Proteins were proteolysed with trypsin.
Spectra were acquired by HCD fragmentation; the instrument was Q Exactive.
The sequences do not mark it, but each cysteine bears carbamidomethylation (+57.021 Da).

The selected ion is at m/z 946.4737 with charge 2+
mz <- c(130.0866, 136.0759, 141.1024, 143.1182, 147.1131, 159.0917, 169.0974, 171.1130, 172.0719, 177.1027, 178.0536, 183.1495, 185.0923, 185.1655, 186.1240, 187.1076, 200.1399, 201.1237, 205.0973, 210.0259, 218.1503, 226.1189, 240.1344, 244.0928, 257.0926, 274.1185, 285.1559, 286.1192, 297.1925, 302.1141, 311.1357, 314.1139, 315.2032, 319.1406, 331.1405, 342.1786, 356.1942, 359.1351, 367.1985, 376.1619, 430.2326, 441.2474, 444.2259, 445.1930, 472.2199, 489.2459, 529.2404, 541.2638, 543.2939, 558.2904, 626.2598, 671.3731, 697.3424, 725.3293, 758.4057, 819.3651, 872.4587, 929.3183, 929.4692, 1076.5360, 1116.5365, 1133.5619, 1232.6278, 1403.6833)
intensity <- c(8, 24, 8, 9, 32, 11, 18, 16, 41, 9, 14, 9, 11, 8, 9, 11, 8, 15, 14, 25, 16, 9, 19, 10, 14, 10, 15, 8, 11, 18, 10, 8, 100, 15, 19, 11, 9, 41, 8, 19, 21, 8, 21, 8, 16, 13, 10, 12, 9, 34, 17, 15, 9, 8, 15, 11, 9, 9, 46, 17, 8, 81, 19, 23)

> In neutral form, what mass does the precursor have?
Take the m/z, subtract 1.00728, multiply what remains by 2, and you get 1890.933 Da.

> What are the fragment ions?
ion	m/z
y1	147.1131
y2	218.1503
y3	315.2032
y4	430.2326
y5	558.2904
y6	671.3731
y7	758.4057
y9	929.4692
y10	1076.5360
y11	1133.5619
y12	1232.6278
y14	1403.6833
b2	172.0719
b3	319.1406
b4	376.1619
b5	489.2459
y1-NH3	130.0866
y2-H2O	200.1399
y2-NH3	201.1237
y3-H2O	297.1925
y5-NH3	541.2638
b3-NH3	302.1141
b4-NH3	359.1351
b5-NH3	472.2199
b6-NH3	529.2404
internal PA-CO	141.1024
internal GL-CO	143.1182
internal PA	169.0974
internal GL	171.1130
internal FG-CO	177.1027
internal FG	205.0973
internal QD	244.0928
internal LGN	285.1559
internal GLGN	342.1786

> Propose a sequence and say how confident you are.
GNFGLGNVGFGNSIQDPAK
Estimated confidence: 99%